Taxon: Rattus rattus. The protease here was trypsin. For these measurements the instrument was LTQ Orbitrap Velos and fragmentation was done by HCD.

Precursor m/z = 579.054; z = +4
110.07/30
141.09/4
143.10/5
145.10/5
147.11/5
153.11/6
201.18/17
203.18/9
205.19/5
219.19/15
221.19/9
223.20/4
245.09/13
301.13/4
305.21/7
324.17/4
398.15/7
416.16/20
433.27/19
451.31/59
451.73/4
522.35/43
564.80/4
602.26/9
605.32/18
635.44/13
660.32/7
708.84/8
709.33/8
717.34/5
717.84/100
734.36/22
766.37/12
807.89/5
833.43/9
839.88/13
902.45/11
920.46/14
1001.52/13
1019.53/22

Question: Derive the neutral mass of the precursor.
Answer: The calculation (m/z − 1.00728) × 4 returns 2312.187 Da.

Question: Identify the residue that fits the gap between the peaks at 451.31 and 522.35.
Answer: The two peaks differ by 71.04; this matches alanine (A), residue mass 71.04.

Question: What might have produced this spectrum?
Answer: [+304.2054]-QGDEVSVHYDPM[+15.9949]IAK[+304.2054] (confident, 99%)

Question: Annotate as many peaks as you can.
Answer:
717.84: b10++
451.31: y1
522.35: y2
110.07: imm. H
734.36: b4
1019.53: b7
416.16: int(HYD)
433.27: b1
605.32: b3
920.46: b6
1001.52: b7-H2O
839.88: b12++
635.44: y3
245.09: int(PM[+15.9949])
766.37: b11++
902.45: b6-H2O
833.43: b5
709.33: b10-NH3++
708.84: b10-H2O++
660.32: b9++
305.21: whole tag
717.34: b4-NH3
324.17: int(SVH)
301.13: int(HY)

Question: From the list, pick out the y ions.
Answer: y1, y2 and y3.

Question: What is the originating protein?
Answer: Methylcrotonoyl-CoA carboxylase subunit alpha, mitochondrial (Mccc1, Q5I0C3, Rattus norvegicus), residues 418 to 432.

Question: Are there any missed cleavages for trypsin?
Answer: No, none.